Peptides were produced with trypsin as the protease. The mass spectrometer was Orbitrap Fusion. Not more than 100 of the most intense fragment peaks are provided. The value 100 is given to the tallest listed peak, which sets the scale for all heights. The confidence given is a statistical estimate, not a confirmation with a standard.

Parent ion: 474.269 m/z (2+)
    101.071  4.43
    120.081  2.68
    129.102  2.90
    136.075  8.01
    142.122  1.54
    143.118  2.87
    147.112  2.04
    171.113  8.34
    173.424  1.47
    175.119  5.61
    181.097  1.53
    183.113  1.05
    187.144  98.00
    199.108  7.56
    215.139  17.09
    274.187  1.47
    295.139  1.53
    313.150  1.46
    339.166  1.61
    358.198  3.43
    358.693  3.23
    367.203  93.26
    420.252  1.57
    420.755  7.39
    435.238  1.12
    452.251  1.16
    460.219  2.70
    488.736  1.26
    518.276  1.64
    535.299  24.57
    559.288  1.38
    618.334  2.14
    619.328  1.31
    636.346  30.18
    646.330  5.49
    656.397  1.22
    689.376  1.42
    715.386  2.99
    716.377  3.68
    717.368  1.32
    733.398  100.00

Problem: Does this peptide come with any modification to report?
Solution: No, nothing to report.

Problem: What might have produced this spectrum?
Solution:
  TLPTNFVR 99%

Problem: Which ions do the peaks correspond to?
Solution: imm F 120.081, internal PT-CO 171.113, y1 175.119, internal PT-H2O 181.097, a2 187.144, internal PT 199.108, b2 215.139, y2 274.187, internal PTN-H2O 295.139, internal PTN 313.150, y6-H2O++ 358.198, y6-NH3++ 358.693, y6++ 367.203, internal PTNF 460.219, y4-NH3 518.276, y4 535.299, internal PTNFV 559.288, y5-H2O 618.334, y5 636.346, y6-H2O 715.386, y6-NH3 716.377, y6 733.398

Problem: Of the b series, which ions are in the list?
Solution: b2.

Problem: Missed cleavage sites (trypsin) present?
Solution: Missed sites: 0.